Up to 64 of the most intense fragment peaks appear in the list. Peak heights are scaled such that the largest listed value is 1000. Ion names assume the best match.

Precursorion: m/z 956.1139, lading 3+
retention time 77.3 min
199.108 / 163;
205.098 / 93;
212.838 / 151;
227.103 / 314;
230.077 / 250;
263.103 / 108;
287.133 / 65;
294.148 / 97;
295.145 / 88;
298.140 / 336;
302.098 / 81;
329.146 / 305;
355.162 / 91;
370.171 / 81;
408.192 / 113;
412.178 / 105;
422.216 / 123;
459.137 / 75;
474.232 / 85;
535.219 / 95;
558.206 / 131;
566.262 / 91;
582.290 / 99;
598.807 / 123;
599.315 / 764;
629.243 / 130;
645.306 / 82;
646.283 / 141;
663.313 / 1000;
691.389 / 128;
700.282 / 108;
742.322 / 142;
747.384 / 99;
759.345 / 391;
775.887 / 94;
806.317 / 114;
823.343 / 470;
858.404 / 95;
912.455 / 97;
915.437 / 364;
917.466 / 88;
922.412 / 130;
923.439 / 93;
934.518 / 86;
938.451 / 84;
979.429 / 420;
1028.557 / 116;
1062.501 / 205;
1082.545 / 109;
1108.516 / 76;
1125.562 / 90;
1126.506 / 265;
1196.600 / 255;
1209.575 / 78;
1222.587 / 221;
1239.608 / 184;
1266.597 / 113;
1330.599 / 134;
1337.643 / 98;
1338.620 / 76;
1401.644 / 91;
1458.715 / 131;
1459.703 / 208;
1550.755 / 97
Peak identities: -
Candidate: no confident match

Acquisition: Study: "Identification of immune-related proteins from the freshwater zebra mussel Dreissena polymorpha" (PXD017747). Sample: Dreissena polymorpha. Proteins were subjected to digestion with trypsin. The mass spectrometer was Q Exactive HF.